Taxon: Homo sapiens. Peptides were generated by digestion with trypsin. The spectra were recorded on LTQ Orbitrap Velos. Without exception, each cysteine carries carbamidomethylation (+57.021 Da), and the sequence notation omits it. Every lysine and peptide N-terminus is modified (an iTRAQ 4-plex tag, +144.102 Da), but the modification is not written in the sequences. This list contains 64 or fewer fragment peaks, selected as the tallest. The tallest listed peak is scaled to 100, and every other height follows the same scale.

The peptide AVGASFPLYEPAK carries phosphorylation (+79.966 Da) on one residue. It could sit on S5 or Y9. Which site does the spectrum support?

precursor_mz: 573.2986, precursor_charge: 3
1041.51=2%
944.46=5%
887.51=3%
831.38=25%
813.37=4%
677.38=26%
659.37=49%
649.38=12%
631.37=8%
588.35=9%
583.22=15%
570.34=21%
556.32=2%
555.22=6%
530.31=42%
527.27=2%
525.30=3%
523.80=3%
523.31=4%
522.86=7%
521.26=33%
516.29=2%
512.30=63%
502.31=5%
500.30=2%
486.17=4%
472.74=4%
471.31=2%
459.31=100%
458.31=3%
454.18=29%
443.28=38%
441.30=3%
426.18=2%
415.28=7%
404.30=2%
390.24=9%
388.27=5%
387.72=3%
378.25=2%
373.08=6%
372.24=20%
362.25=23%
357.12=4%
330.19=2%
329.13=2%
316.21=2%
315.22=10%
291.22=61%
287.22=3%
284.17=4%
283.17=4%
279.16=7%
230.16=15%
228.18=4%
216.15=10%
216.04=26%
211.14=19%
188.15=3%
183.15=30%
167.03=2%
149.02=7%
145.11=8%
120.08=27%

Fits Y9, not S5: y7++ at 521.26, b5 at 530.31 and b6 at 677.38. The site is Y9, and the peptide is written AVGASFPLY[Phospho]EPAK.

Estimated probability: 99%
What each peak is:
m/z 459.31: y3
m/z 512.30: b5-H2O
m/z 291.22: y1
m/z 659.37: b6-H2O
m/z 530.31: b5
m/z 443.28: b4
m/z 521.26: y7++
m/z 183.15: internal-PL-CO
m/z 454.18: internal-PLY[Phospho]
m/z 120.08: imm F
m/z 216.04: imm Y(ph)
m/z 677.38: b6
m/z 831.38: y5
m/z 362.25: y2
m/z 570.34: y4-H2O
m/z 372.24: b3
m/z 211.14: internal-PL
m/z 583.22: internal-PLY[Phospho]E
m/z 230.16: y3++
m/z 649.38: a6
m/z 315.22: b2
m/z 216.15: b1
m/z 588.35: y4
m/z 145.11: intact tag
m/z 415.28: a4
m/z 373.08: internal-Y[Phospho]E
m/z 944.46: y6
m/z 502.31: a5
m/z 486.17: internal-LY[Phospho]E
m/z 357.12: internal-LY[Phospho]
m/z 813.37: y5-H2O
m/z 472.74: y6++
m/z 887.51: b8
m/z 188.15: a1
m/z 287.22: a2
m/z 441.30: y3-H2O
m/z 329.13: internal-LY[Phospho]-CO
m/z 1041.51: y7